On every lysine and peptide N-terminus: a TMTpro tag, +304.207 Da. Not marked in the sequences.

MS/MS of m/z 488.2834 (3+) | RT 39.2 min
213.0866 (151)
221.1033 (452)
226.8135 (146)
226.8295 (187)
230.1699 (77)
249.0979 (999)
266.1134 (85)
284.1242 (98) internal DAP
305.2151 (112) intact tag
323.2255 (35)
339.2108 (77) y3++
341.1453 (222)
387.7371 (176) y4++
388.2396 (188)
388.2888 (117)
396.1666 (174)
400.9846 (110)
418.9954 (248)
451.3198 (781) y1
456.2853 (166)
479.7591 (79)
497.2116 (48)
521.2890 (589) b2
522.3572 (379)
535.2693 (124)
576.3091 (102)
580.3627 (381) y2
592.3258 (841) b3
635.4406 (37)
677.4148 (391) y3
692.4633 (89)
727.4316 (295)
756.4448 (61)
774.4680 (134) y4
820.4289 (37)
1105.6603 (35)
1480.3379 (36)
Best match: TDAPPPEK [high, 99%]
PTMs: only the fixed ones
Monoisotopic mass: 1461.8324 Da
Precursor error: -2.8 ppm
Intensity explained: 43%
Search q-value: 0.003
Protein match: Schlafen group 3-like DNA/RNA helicase domain-containing protein (Bd2676, Q6MJU2)
Protein positions: 323-330
Species: Bdellovibrio bacteriovorus
Measured neutral mass: 1461.828 Da

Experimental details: Taxon: Bdellovibrio bacteriovorus HD100. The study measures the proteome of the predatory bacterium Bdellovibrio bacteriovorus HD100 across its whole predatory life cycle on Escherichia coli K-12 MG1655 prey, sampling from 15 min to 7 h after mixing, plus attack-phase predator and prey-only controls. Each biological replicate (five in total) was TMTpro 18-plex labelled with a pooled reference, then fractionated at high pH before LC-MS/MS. Conditions of this sample: strain: HD100 and K-12 MG1655; material: cell pellet; genotype: wild type; medium: Ca/HEPES buffer. Proteins were subjected to digestion with trypsin. Mass spectrometer used: Orbitrap Fusion Lumos.